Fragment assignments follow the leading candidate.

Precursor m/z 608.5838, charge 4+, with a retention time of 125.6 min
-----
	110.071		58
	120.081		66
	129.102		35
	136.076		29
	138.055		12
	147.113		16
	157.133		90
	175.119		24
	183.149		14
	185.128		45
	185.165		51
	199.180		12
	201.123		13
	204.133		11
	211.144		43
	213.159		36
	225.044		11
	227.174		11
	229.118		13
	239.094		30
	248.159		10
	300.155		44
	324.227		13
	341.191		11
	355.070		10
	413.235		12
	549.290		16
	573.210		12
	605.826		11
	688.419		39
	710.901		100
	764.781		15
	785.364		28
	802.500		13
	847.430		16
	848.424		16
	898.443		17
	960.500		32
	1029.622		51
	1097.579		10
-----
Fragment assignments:
147.113: y1
204.133: y2
341.191: y3
847.430: y7
960.500: y8
1097.579: y9
549.290: y9++
605.826: y10++
710.901: y12++
213.159: b2
785.364: b7
898.443: b8
129.102: y1-H2O
185.165: a2
183.149: internal-LP-CO
199.180: internal-LL-CO
201.123: internal-LD-CO
211.144: internal-LP
227.174: internal-LL
229.118: internal-LD
324.227: internal-LLP
110.071: imm. H
136.076: imm. Y
Peptide: VLLDDDNLLPLLHLTIEYHGK
Estimated confidence: 99%
Modifications: none
Intensity explained: 54%
Cleavages seen: 11 of 20
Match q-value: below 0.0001
From protein: Gamma-tubulin complex component 4 (Tubgcp4, Q9D4F8)
Taxon: Mus musculus
Measured neutral mass: 2430.306 Da
Residues whose order the peaks leave open: V1-L2, L3-N7, P10-L11, T15-Y18

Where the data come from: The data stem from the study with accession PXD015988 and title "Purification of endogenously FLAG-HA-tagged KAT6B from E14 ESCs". The sample was taken from Mus musculus. Endogenous KAT6B was tagged at its N-terminus with FLAG-HA by CRISPR editing in mouse E14 embryonic stem cells, and KAT6B with its associated proteins was purified from nuclear extract by anti-FLAG affinity purification to identify interaction partners. Three replicate purifications were analysed. The sample: strain: E14 embryonic stem cells; material: nuclear extract; genotype: endogenous N-terminal FLAG-HA-tagged Kat6b; treatment: FLAG affinity purification, bait KAT6B; extract: anti-FLAG pull-down eluate, in-gel trypsin digest. The protein sample was treated with trypsin for digestion. Fragmentation by HCD; spectra measured on Orbitrap Fusion Lumos.